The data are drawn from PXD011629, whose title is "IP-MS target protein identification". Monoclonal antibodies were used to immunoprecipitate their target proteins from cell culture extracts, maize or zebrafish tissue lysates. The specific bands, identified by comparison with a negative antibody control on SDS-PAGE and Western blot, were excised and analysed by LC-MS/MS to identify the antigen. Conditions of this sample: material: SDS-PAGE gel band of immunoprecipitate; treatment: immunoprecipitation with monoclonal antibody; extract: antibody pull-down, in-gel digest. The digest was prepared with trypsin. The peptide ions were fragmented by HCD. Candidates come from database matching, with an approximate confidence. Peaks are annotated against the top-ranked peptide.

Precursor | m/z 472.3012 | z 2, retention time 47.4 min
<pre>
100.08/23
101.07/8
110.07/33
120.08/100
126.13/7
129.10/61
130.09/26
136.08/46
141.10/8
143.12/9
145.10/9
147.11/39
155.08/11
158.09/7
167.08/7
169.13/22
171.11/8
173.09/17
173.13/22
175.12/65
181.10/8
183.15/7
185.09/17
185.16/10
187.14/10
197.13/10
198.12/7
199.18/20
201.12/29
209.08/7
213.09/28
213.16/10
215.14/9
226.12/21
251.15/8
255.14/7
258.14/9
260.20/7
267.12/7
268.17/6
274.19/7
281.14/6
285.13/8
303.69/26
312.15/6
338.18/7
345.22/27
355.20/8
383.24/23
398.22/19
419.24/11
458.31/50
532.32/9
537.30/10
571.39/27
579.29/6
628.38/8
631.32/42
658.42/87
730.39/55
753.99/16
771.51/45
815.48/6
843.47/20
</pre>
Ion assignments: y6 = 658.42; y1 = 175.12; y4 = 458.31; y7 = 771.51; y3 = 345.22; y5 = 571.39; b2 = 173.09; b2-H2O = 155.08; a2 = 145.10; b4-H2O = 355.20; y1-NH3 = 158.09; y2 = 274.19; b3-H2O = 268.17
Best match: ATLSILAVR, probability 99%
Chemical formula: C42H78N12O12; Theoretical neutral mass: 942.5862 Da; Intensity explained: 28%; Taxon: Homo sapiens; Precursor neutral mass: 942.588 Da; Order not shown by the fragments: A1-T2